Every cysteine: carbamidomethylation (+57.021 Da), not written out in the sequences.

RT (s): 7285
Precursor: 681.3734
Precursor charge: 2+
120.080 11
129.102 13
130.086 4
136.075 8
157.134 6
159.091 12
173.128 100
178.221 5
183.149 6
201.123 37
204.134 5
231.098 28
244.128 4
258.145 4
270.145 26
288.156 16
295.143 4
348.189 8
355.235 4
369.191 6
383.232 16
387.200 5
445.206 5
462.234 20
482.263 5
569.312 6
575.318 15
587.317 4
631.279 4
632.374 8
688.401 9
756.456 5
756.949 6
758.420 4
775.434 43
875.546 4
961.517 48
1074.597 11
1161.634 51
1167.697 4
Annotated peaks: y3 at 348.189; y4 at 462.234; y5 at 575.318; y6 at 688.401; y7 at 775.434; y8 at 961.517; y9 at 1074.597; y10 at 1161.634; b2 at 201.123; b3 at 288.156; b5 at 587.317; y1-H2O at 129.102; y1-NH3 at 130.086; y2-NH3 at 244.128; y4-NH3 at 445.206; b3-H2O at 270.145; b4-H2O at 383.232; b5-H2O at 569.312; a2 at 173.128; internal SLW-H2O at 369.191; internal SLW at 387.200; Imm-W at 159.091
Best hit: TVSLWSLINSNK [near certain, 99%]
Modified residues: none
Molecular formula: C61H100N16O19
Monoisotopic mass: 1360.7351 Da
Precursor error: -2.1 ppm
Protein: Myotubularin (MTM1, Q13496)
Residues: 495-506

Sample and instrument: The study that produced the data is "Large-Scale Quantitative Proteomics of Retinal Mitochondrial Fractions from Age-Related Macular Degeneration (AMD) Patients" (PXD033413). This one is from Homo sapiens. Conditions of this sample: material: retinal pigment epithelium, organelle-enriched fraction; clinical group: no AMD (Minnesota Grading System stage 1). Cleavage enzyme: trypsin. Spectra from Orbitrap Fusion Lumos.